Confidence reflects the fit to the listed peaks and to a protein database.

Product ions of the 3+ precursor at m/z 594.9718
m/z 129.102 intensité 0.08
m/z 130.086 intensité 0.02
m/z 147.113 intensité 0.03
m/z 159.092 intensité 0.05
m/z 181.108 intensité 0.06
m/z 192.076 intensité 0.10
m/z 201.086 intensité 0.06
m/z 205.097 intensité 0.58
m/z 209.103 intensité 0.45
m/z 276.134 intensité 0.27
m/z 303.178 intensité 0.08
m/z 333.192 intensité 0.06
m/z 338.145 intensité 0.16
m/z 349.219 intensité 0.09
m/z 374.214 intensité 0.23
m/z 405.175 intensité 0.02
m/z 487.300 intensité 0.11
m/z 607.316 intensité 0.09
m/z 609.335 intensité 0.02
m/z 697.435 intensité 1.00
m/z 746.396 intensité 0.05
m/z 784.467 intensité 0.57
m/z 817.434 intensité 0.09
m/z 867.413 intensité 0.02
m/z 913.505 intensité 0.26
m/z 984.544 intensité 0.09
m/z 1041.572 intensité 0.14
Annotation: 147.113 y1, 333.192 y2, 609.335 y4, 746.396 y5, 817.434 y6, 209.103 b2, 338.145 b3, 607.316 b6, 867.413 b8, 129.102 y1-H2O, 130.086 y1-NH3, 181.108 a2, 159.092 imm(W)
Top candidate: AHELGVMEVAHYLWK - 0.99
Elemental formula: C83H123N21O21S
Precursor error: +0.7 ppm
Share of listed intensity explained: 25%
Backbone bonds with an ion: 9 of 14
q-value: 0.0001
Protein match: tRNA sulfurtransferase (thiI, Q88CY4)
Residues: 217-231
Species: Pseudomonas putida

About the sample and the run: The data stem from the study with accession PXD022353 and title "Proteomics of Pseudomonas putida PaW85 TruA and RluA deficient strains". The sample was taken from Pseudomonas putida KT2440. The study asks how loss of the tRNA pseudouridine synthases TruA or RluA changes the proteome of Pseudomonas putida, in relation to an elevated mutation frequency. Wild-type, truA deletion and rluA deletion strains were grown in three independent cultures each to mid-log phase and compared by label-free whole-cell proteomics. Recorded for this sample: strain: PaW85 (KT2440 isogenic); material: whole cells; genotype: rluA deletion; medium: M9 glucose + casamino acids; time: mid-log phase. Cleaved with trypsin. Instrument for these spectra: LTQ Orbitrap XL.